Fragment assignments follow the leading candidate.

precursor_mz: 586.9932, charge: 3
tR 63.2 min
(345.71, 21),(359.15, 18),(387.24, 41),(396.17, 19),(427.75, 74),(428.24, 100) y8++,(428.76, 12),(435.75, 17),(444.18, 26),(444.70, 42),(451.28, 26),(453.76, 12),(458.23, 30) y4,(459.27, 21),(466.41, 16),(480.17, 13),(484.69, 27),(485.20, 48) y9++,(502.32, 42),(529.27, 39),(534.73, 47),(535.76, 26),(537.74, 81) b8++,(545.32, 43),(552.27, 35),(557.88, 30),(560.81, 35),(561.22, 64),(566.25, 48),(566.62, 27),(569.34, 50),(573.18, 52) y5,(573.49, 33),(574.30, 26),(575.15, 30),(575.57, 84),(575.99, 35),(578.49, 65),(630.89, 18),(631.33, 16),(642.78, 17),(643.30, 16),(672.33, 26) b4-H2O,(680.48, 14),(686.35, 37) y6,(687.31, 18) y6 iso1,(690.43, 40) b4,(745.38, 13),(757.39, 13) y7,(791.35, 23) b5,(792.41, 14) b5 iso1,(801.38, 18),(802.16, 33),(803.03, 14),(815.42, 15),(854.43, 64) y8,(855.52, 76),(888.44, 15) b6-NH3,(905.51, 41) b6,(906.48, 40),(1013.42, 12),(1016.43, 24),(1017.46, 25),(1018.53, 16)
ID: (+304.21)-ANSLTNPALDPVSR (very strong, 99%)
Modified residues: a TMTpro tag on the N-terminus
Calculated monoisotopic mass: 1757.9597 Da
Error: -1.1 ppm
Share of listed intensity explained: 28%
Bonds covered: 7 of 13
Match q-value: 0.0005
Organism: Streptomyces formicae
Measured neutral mass: 1757.958 Da

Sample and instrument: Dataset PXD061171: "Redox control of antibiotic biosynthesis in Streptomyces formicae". Species sampled: Streptomyces formicae. Sample conditions: material: whole-cell biomass; medium: SFM agar; time: 5 days growth. For digestion, trypsin was used. MS instrument: Orbitrap Eclipse | fragmentation: CID. Expect fragment mass errors of up to 0.5 m/z.